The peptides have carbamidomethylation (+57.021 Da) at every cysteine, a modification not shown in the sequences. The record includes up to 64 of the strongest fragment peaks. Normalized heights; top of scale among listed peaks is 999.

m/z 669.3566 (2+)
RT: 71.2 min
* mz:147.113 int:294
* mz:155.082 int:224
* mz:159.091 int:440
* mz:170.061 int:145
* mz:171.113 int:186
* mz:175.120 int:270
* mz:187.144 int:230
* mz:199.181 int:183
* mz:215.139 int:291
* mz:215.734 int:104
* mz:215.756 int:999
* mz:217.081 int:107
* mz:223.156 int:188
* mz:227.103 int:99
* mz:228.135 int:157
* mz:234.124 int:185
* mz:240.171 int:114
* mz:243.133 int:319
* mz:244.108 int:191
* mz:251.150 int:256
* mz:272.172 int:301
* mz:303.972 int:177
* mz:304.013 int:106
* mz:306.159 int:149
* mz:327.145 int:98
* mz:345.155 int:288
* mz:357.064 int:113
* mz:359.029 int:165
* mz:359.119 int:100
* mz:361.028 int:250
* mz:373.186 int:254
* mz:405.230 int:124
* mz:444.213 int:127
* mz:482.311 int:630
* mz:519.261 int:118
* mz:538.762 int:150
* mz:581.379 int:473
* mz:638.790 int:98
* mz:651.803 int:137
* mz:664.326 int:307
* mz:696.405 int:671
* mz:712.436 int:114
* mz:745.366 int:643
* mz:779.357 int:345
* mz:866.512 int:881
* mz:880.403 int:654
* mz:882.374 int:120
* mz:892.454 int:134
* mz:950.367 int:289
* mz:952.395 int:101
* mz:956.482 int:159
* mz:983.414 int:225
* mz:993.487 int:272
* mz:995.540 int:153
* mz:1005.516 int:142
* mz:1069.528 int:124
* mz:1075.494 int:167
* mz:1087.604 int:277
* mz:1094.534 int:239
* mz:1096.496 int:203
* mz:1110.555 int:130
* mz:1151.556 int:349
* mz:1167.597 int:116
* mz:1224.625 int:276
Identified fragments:
175.12: y1+ +R
272.17: y2+ +P
482.31: y4+ +PI
581.38: y5+ +V
696.41: y6+ +D
866.51: y8+ +GI
1167.60: y11+ +GN[Deamidated]E
1224.63: y12+ +G
171.11: b2+ +IG
228.14: b3+ +G
359.12: int(GGN[Deamidated]E)
Sequence: IGGN[Deamidated]EGIDVPIPR
Match probability: 99%
Competing matches: none in contention
Matched intensity: 25% | Backbone bonds with an ion: 9 of 12 | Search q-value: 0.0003 | From protein: Far upstream element binding protein 1 (FUBP1, A0AAF6DMH3) | Protein's organism: Bos taurus | Precursor neutral mass: 1336.699 Da | Order not shown by the fragments: N4-E5, G6-I7, P10-I11

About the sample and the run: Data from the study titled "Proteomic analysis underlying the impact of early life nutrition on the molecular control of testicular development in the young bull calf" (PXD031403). Species sampled: Bos taurus. Conditions of this sample: material: testes parenchyma. The enzyme used for digestion was trypsin. Precursors were fragmented using HCD; instrument: Q Exactive.